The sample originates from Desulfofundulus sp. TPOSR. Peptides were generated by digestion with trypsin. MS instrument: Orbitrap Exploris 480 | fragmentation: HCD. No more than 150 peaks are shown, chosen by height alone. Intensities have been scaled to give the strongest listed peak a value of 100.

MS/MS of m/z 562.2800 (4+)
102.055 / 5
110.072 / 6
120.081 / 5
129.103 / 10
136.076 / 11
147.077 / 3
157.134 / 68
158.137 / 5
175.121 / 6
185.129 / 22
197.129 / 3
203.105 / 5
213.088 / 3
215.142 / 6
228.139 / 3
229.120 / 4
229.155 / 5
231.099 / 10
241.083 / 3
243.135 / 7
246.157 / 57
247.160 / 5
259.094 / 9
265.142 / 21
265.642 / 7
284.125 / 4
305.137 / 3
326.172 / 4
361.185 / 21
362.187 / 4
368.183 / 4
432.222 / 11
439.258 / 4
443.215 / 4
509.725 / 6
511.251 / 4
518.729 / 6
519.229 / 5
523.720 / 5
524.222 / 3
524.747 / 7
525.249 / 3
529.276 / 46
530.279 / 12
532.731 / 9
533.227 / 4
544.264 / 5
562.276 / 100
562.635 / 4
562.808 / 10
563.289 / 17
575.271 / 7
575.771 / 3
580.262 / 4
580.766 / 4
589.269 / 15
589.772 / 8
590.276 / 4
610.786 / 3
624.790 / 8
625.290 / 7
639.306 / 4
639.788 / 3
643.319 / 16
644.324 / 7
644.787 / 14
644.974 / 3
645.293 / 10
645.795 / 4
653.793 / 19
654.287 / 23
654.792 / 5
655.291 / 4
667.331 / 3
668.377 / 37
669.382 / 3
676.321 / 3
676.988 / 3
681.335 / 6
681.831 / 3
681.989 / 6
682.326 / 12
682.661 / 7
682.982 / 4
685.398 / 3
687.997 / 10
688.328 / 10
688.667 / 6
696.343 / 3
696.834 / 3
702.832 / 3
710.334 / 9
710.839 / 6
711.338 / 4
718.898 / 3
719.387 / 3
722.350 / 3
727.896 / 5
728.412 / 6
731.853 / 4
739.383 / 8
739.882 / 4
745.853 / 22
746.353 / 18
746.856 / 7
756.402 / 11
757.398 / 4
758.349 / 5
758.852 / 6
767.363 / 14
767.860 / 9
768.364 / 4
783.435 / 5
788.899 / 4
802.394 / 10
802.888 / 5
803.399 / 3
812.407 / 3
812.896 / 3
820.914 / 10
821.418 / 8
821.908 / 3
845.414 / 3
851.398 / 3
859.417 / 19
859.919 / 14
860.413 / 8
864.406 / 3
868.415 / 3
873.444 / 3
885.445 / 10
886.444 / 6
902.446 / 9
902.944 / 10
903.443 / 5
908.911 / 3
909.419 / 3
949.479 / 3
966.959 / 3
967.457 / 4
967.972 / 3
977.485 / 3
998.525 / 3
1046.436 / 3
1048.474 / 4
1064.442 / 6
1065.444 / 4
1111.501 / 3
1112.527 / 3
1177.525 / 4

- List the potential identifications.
  ALEEYYGREHLEINPADAR [very strong, 99%]

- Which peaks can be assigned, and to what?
  precursor 4+ = 562.276 | a2 = 157.134 | y2 = 246.157 | y5 = 529.276 | b2 = 185.129 | b12 2+ = 745.853 | y3 = 361.185 | y5 2+ = 265.142 | b14 2+ = 859.417 | b12 2+ iso1 = 746.353 | y6 = 643.319 | b14 2+ iso1 = 859.919 | y5 iso1 = 530.279 | Y immonium = 136.076 | y4 = 432.222 | y7 = 756.402 | y8 = 885.445 | y14 2+ = 820.914 | y17 3+ iso1 = 688.328 | internal-EE-CO = 231.099 | b13 2+ = 802.394 | y15 2+ iso1 = 902.944 | y17 3+ = 687.997 | internal-EE = 259.094 | y15 2+ = 902.446 | y13 2+ = 739.383 | b14 2+ iso2 = 860.413 | y14 2+ iso1 = 821.418 | b10 2+ = 624.790 | b12 2+ iso2 = 746.856 | b10 2+ iso1 = 625.290 | y6 iso1 = 644.324 | internal-LE = 243.135 | y5 2+ iso1 = 265.642 | internal-LE-CO = 215.142 | b11 2+ = 681.335 | y17 3+ iso2 = 688.667 | H immonium = 110.072 | y8 iso1 = 886.444 | y1 = 175.121 | E immonium = 102.055 | y2 iso1 = 247.160 | a2 iso1 = 158.137 | y15 2+ iso2 = 903.443 | y13 2+ iso1 = 739.882 | internal-PAD = 284.125 | y16 2+ iso1 = 967.457 | b4 = 443.215 | y3 iso1 = 362.187 | y16 2+ = 966.959 | y14-NH3 2+ = 812.407 | internal-EE-H2O = 241.083 | y9 = 998.525 | y8-NH3 = 868.415 | b11 2+ iso1 = 681.831 | b9 = 1111.501

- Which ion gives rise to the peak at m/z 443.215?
  m/z 443.215 = b4; the first 4 residues (ALEE), charge 1+.

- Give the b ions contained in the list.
  b2, b4, b9, b10, b11, b12, b13 and b14.

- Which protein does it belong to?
  Formate dehydrogenase (NADP) alpha subunit (SAMN02745219_03250, A0A1M6LVE9, Desulfofundulus thermosubterraneus), residues 436 to 454.